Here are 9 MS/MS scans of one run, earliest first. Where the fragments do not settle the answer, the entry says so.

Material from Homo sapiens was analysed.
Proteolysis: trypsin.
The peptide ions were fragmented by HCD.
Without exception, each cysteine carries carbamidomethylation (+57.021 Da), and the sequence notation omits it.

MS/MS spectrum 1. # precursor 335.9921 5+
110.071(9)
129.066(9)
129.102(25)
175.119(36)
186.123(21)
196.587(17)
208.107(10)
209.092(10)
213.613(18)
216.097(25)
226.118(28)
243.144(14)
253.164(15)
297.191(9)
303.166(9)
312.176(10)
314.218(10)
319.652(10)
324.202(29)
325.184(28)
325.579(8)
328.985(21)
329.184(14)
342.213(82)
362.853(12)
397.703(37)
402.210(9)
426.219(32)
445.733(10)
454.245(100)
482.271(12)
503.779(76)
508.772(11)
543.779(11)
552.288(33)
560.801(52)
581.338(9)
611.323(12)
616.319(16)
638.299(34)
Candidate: KNVLTNVLRPDNHR, probability 0.99
Mods: none
Formula: C71H122N26O21
Matched intensity: 76%
Fragment ions: 175.119 y1, 312.176 y2, 426.219 y3, 213.613 y3(2+), 638.299 y5, 319.652 y5(2+), 397.703 y6(2+), 454.245 y7(2+), 303.166 y7(3+), 503.779 y8(2+), 560.801 y9(2+), 611.323 y10(2+), 243.144 b2, 342.213 b3, 445.733 y7-NH3(2+), 552.288 y9-NH3(2+), 226.118 b2-NH3, 324.202 b3-H2O, 325.184 b3-NH3, 314.218 a3, 216.097 internal TN, 482.271 internal LRPD, 110.071 Imm-H

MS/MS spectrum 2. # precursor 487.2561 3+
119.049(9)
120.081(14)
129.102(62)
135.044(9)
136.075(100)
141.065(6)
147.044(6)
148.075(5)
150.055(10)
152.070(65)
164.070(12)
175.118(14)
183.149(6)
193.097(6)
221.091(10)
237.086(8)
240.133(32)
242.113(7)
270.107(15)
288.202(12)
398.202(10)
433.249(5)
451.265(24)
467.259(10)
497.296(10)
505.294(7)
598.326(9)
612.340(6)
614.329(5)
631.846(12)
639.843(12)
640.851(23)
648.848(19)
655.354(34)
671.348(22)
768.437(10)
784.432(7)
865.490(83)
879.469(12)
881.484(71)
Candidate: (ac)-HGSDRPLGFYIR, probability 0.90
Mods: acetylation on the N-terminus
Formula: C66H98N20O18
Matched intensity: 37%
Fragment ions: 175.118 y1, 288.202 y2, 451.265 y3, 655.354 y5, 768.437 y6, 865.490 y7, 433.249 y7(2+), 120.081 Imm-F, 136.075 Imm-Y

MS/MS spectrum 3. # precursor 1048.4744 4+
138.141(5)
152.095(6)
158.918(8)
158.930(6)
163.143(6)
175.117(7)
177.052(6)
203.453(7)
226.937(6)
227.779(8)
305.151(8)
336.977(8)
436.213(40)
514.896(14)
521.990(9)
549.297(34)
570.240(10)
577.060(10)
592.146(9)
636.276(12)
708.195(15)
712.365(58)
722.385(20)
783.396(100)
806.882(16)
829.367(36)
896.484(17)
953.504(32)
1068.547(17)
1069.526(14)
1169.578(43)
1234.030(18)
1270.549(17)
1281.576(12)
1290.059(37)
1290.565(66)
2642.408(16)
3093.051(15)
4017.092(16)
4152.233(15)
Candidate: KHMDSVMPSQEPPVDDKNEDADLPSEETDGIAYISSSR isolated at M+1, probability 0.45; else KHMDSVMPSQEPPVDDKN(deam)EDADLPSEETDGIAYISSSR, probability 0.40; else KHMDSVMPSQ(deam)EPPVDDKNEDADLPSEETDGIAYISSSR, probability 0.05
Fragment ions for the leading candidate: 175.117 y1, 436.213 y4, 549.297 y5, 712.365 y6, 783.396 y7, 896.484 y8, 953.504 y9, 1169.578 y11, 829.367 b7, 1270.549 b11, 1290.059 b23(2+), 1281.576 y12-NH3, 1290.565 b23(2+)+i

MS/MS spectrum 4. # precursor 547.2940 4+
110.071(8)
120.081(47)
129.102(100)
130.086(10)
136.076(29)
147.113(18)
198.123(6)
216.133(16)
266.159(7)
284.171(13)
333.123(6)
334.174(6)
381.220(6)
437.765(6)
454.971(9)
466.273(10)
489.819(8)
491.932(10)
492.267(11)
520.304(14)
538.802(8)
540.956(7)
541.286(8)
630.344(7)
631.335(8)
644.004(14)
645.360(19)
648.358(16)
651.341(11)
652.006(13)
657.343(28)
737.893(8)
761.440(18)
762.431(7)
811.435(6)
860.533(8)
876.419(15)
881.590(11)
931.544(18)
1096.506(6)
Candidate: (ac)-SKPGKFEEFYGLLQHVHK, probability 0.90
Mods: acetylation on the N-terminus
Formula: C103H152N26O27
Matched intensity: 56%
Fragment ions: 147.113 y1, 284.171 y2, 648.358 y5, 761.440 y6, 381.220 y6(2+), 437.765 y7(2+), 931.544 y8, 466.273 y8(2+), 129.102 y1-H2O, 130.086 y1-NH3, 266.159 y2-H2O, 631.335 y5-NH3, 334.174 internal YGL, 110.071 Imm-H, 120.081 Imm-F, 136.076 Imm-Y

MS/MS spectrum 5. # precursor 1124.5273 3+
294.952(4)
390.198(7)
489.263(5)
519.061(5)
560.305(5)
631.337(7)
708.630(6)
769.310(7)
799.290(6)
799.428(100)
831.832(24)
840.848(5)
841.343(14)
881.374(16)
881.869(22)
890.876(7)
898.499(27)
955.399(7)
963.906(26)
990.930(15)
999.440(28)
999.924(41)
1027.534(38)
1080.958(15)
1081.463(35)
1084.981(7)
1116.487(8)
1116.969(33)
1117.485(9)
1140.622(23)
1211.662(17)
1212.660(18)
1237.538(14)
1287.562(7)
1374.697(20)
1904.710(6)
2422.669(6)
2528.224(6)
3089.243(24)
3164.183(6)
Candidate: DGAHHGPTM(ox)WAGTNSGSVFAYALEVPAAAVGGEK, probability 0.90
Mods: oxidation on M9
Formula: C148H219N41O48S
Matched intensity: 68%
Fragment ions: 390.198 y4, 489.263 y5, 560.305 y6, 631.337 y7, 799.428 y9, 898.499 y10, 1027.534 y11, 1140.622 y12, 1211.662 y13, 840.848 b17(2+), 963.906 b19(2+), 999.440 b20(2+), 1080.958 b21(2+), 1116.487 b22(2+), 1237.538 b24(2+), 831.832 b17-H2O(2+), 881.374 b18-H2O(2+), 881.869 b18-NH3(2+), 955.399 b19-NH3(2+), 990.930 b20-NH3(2+), 1081.463 b21(2+)+i, 1212.660 y13+i

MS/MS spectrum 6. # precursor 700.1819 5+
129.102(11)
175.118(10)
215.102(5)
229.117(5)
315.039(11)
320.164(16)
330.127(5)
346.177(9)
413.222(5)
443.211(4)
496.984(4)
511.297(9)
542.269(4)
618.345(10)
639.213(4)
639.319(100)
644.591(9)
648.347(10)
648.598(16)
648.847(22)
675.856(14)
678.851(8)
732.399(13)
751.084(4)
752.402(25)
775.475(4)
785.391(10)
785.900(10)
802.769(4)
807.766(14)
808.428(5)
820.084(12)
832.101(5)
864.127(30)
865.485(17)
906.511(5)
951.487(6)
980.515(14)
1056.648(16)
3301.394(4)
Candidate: KPHIVISMPQDFRPVSSIIDVDILPETHRR isolated at M+1, probability 0.55
Fragment ions: 175.118 y1, 511.297 y8(2+), 618.345 y10(2+), 675.856 y11(2+), 732.399 y12(2+), 864.127 y22(3+), 775.475 b7, 906.511 b8

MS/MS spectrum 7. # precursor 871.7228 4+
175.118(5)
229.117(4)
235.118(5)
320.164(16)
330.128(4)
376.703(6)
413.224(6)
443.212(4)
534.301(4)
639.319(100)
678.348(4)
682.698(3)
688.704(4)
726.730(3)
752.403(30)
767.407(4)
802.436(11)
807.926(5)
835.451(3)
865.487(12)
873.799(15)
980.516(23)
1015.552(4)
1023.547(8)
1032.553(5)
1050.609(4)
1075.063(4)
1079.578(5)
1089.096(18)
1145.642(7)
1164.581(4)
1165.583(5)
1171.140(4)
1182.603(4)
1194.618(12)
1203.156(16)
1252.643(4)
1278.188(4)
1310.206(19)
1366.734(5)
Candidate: KKPHIVISM(ox)PQDFRPVSSIIDVDILPETHR, probability 0.90
Mods: oxidation on M9
Formula: C156H255N43O45S
Matched intensity: 86%
Fragment ions: 175.118 y1, 413.224 y3, 639.319 y5, 320.164 y5(2+), 752.403 y6, 376.703 y6(2+), 865.487 y7, 980.516 y8, 1079.578 y9, 1194.618 y10, 1050.609 b9, 1032.553 b18(2+), 688.704 b18(3+), 1089.096 b19(2+), 1145.642 b20(2+), 1203.156 b21(2+), 802.436 b21(3+), 835.451 b22(3+), 1310.206 b23(2+), 873.799 b23(3+), 1366.734 b24(2+), 1023.547 b18-H2O(2+), 229.117 internal ID, 235.118 internal PH, 330.128 internal DVD, 443.212 internal IDVD

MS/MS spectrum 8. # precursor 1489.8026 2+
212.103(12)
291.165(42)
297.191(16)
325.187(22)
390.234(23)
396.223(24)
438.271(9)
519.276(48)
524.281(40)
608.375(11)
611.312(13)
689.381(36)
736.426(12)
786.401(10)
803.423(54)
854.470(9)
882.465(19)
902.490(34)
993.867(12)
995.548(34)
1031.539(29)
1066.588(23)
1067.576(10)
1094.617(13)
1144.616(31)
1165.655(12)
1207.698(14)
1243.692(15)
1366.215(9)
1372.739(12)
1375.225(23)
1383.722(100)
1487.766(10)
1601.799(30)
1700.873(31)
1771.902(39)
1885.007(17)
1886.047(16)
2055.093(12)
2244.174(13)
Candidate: LVPGGLAQSTGLLAVNDEVLEVNGIEVSGK, probability 0.99
Mods: none
Formula: C130H220N34O45
Matched intensity: 79%
Fragment ions: 291.165 y3, 390.234 y4, 519.276 y5, 689.381 y7, 803.423 y8, 902.490 y9, 1031.539 y10, 1144.616 y11, 1243.692 y12, 1372.739 y13, 1487.766 y14, 1601.799 y15, 1700.873 y16, 1771.902 y17, 1885.007 y18, 2055.093 y20, 1383.722 y28(2+), 608.375 b7, 736.426 b8, 1094.617 b12, 1207.698 b13, 786.401 y8-NH3, 1375.225 y28-NH3(2+), 212.103 internal PGG, 325.187 internal PGGL, 396.223 internal PGGLA, 524.281 internal PGGLAQ

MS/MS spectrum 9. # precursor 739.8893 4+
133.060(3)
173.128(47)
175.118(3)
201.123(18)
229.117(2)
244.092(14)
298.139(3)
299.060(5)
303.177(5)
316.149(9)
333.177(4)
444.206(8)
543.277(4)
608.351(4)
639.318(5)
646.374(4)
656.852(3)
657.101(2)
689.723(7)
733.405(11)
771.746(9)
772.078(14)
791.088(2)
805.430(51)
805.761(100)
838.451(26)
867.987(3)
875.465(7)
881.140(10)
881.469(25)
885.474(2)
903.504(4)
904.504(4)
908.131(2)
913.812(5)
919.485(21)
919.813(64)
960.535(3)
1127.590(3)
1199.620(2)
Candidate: SLDQVTDMMIANSRNLIITVRPANQR, probability 0.90
Mods: none
Formula: C123H214N40O40S2
Matched intensity: 89%
Fragment ions: 175.118 y1, 303.177 y2, 608.351 y16(3+), 689.723 y18(3+), 733.405 y19(3+), 771.746 y20(3+), 805.430 y21(3+), 838.451 y22(3+), 881.140 y23(3+), 919.485 y24(3+), 201.123 b2, 316.149 b3, 444.206 b4, 543.277 b5, 867.987 y15-NH3(2+), 903.504 y16-NH3(2+), 298.139 b3-H2O, 173.128 a2, 229.117 internal LD, 244.092 internal DQ, 772.078 y20(3+)+i, 805.761 y21(3+)+i, 881.469 y23(3+)+i, 919.813 y24(3+)+i